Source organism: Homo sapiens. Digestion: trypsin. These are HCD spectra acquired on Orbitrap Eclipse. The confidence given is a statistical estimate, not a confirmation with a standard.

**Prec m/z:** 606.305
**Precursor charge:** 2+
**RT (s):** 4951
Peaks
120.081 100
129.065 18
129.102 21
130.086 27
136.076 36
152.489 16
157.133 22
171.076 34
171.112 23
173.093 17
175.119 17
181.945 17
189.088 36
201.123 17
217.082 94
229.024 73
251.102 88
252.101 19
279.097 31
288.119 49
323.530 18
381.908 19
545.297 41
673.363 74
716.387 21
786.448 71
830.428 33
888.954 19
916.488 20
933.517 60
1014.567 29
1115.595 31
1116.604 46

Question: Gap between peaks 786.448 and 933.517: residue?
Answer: The interval measures 147.069 and matches phenylalanine (F), residue mass 147.068.

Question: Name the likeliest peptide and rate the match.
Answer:
1) DYFLQELQR: 99%

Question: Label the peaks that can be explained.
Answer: 120.081 = immonium F, 251.102 = a2, 673.363 = y5, 786.448 = y6, 933.517 = y7, 136.076 = immonium Y, 279.097 = b2, 916.488 = y7-NH3, 175.119 = y1
Likely also present: TDAVEALTALNHYQIR (3+, m/z 605.65): 217.082 = b2, 288.119 = b3, 716.387 = y5, 830.428 = y6, 1115.595 = y9